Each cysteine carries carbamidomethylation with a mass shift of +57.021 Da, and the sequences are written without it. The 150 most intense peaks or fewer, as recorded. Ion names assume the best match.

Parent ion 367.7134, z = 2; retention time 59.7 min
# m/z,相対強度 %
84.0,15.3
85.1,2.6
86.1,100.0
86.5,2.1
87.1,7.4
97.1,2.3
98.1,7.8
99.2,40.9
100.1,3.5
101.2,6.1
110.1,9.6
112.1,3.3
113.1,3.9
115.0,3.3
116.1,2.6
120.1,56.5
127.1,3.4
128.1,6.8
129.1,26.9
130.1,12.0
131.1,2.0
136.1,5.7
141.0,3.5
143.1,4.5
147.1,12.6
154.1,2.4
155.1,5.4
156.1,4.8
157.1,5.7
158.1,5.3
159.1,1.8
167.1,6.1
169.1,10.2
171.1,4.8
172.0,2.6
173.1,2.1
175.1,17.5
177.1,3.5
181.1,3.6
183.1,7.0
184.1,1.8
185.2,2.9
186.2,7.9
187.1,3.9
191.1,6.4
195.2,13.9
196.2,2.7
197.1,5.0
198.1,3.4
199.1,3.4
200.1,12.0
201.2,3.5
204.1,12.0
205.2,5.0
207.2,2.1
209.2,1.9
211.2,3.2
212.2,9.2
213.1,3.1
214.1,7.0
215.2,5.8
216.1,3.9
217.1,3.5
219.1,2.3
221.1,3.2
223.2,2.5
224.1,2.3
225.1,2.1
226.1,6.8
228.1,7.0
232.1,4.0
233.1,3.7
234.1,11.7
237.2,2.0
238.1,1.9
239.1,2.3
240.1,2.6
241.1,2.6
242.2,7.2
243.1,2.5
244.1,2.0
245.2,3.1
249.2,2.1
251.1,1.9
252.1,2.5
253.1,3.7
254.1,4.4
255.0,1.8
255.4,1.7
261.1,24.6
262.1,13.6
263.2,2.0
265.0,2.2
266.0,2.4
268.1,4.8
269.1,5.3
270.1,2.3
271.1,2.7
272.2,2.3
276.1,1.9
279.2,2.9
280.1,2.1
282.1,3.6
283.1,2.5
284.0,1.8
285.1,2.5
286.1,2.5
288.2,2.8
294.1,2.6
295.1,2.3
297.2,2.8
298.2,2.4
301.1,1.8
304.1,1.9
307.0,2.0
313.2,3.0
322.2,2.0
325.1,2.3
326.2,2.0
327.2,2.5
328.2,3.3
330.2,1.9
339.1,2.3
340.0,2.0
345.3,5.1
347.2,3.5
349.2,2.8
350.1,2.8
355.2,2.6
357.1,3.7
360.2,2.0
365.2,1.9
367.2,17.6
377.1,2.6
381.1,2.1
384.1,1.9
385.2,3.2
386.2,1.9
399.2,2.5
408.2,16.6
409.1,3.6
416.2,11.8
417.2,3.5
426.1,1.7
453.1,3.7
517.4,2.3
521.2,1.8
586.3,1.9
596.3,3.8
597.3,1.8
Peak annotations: 86.1 Imm-L/I, 120.1 Imm-F, 129.1 y(1)-H2O, 147.1 y(1), 197.1 b(2)-NH3, 204.1 y(2), 214.1 b(2), 261.1 y(3), 327.2 b(3), 408.2 y(4), 409.1 y(4) M+1
First choice: VNIFGGK
Confidence: 95%
Modifications: none
Monoisotopic mass: 733.4123 Da
Mass error: -0.0 ppm
Matched intensity: 31%
Cleavages seen: 5 of 6
Protein's organism: Escherichia coli

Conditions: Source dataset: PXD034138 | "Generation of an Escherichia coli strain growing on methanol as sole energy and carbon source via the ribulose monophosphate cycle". Species sampled: Escherichia coli. The study compares the proteome of an ancestral methanol-dependent Escherichia coli strain (BW25113 ΔfrmA ΔtpiA expressing mdh, hps and phi) grown on methanol plus pyruvate with that of an evolved synthetic methylotroph grown on methanol alone. Five biological replicate cultures per strain were harvested at mid-exponential phase and analysed by label-free proteomics. Conditions of this sample: material: cells. The protein sample was treated with trypsin for digestion. Instrument = Orbitrap Fusion Lumos. Fragment tolerance: 0.5 m/z.